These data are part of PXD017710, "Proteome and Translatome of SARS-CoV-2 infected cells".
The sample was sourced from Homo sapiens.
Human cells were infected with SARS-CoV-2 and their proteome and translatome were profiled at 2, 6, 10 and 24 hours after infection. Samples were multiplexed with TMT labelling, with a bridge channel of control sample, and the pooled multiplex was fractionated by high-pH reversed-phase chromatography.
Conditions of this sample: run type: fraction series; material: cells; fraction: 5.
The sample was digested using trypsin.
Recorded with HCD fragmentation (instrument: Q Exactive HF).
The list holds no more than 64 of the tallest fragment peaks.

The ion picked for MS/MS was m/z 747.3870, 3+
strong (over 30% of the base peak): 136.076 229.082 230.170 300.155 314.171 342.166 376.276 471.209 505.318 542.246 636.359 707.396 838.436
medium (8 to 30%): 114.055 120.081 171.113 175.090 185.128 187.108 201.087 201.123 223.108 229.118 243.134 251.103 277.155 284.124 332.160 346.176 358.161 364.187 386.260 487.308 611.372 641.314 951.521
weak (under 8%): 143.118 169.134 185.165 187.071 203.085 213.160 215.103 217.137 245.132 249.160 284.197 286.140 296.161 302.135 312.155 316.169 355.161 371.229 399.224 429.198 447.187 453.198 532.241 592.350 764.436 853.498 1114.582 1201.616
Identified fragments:
114.06	b1
136.08	immonium Y
143.12	int AV-CO
171.11	int AV
175.09	int MA-CO
185.13	int LA
185.17	int VL-CO
187.07	int AD
187.11	int VS
201.09	a2
201.12	int DL-CO
203.09	int MA
213.16	int VL
215.10	int DV
217.14	int LM-CO
223.11	int SY-CO
229.08	b2
229.12	int DL
230.17	whole tag
243.13	int LE
245.13	int LM
249.16	int YL-CO
251.10	int SY
277.16	int YL
284.12	int DVS-H2O
284.20	int AVL
286.14	int ADV
300.16	int EAV
302.14	int DVS
314.17	a3
316.17	int LMA
342.17	b3
346.18	int SYL-H2O
358.16	int DLE
364.19	int SYL
376.28	y1
399.22	int VLAD
429.20	int DLEA
453.20	b4-H2O
471.21	b4
487.31	y2-H2O
505.32	y2
542.25	b5
636.36	y3
641.31	b6
707.40	y4
838.44	y5
951.52	y6
1114.58	y7
1201.62	y8
Suggested sequence: [+42.0106]-ADLEAVLADVSYLMAMEK[+229.1629]
Probability correct: 0.99
Formula: C96[13C]4H163N20[15N]O32S2 | Calculated mass: 2239.1319 Da | Error: +3.2 ppm | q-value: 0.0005 | Observed mass: 2239.139 Da | Order not shown by the fragments: L7-V10
Likely interfering peptide: [+229.1629]-GVPQIEVTFDIDANGILNVTATDK[+229.1629]/4 at m/z 747.91, with b2 386.26, y3 592.35, b4 611.37, y5 764.44, b6 853.50